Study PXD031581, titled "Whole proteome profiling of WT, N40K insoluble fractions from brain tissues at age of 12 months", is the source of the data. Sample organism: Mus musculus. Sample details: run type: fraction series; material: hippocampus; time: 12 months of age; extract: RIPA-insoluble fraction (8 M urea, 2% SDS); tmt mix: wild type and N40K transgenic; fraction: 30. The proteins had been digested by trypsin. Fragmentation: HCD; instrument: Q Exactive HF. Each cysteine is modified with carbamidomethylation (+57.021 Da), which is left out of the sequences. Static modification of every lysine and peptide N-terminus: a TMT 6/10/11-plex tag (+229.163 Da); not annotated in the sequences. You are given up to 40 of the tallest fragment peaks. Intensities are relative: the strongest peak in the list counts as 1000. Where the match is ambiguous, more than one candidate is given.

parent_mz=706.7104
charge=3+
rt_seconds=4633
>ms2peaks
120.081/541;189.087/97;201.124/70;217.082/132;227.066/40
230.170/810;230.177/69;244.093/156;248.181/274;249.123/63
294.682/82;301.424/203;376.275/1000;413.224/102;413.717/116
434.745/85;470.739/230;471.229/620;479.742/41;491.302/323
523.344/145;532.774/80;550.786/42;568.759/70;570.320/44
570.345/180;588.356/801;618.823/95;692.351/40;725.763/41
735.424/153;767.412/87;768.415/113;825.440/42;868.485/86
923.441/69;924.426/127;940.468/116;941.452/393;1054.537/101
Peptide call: DRIN[-17.0265]DDLISEFPDK
Confidence: leaning
Other contenders: none found
Measured neutral mass: 2117.109 Da
Peak identities: 120.081 imm. F | 189.087 int SE-CO | 201.124 int IS | 217.082 int SE | 230.170 intact tag | 294.682 y3++ | 376.275 y1 | 413.717 b5++ | 471.229 b6++ | 491.302 y2 | 570.345 y3-H2O | 588.356 y3 | 618.823 b9-H2O++ | 692.351 b10++ | 735.424 y4 | 923.441 b6-H2O | 924.426 b6-NH3 | 941.452 b6 | 1054.537 b7